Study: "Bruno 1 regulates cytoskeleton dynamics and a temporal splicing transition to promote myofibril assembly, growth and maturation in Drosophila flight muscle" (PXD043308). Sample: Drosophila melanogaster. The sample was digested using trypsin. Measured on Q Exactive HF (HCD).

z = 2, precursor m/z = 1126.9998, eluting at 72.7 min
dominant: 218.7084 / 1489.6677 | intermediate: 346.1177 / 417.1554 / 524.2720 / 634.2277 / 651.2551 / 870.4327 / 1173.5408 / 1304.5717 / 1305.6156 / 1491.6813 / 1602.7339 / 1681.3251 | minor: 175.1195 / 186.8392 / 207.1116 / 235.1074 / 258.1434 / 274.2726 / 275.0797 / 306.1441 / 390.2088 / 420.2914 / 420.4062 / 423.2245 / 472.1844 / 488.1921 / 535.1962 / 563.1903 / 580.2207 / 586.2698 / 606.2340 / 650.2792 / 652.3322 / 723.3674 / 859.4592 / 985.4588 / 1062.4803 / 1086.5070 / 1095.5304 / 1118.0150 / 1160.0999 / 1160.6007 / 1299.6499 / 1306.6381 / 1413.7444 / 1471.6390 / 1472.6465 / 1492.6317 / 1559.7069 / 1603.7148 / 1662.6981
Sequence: YAAC(+57.02)NAIGQMSTDFAQTFEK 0.99
Modified residues: carbamidomethylation on C4
Calculated monoisotopic mass: 2251.9878 Da
Cleavages seen: 14 of 19
Protein's organism: Drosophila melanogaster
Precursor neutral mass: 2251.985 Da
Labelled peaks:
423.2245	y3
524.2720	y4
652.3322	y5
723.3674	y6
870.4327	y7
985.4588	y8
1086.5070	y9
1173.5408	y10
1304.5717	y11
1489.6677	y13
1602.7339	y14
235.1074	b2
306.1441	b3
580.2207	b5
651.2551	b6
258.1434	y2-H2O
1471.6390	y13-H2O
1472.6465	y13-NH3
563.1903	b5-NH3
634.2277	b6-NH3
207.1116	a2
275.0797	int C(+57.02)N
346.1177	int AC(+57.02)N
417.1554	int AAC(+57.02)N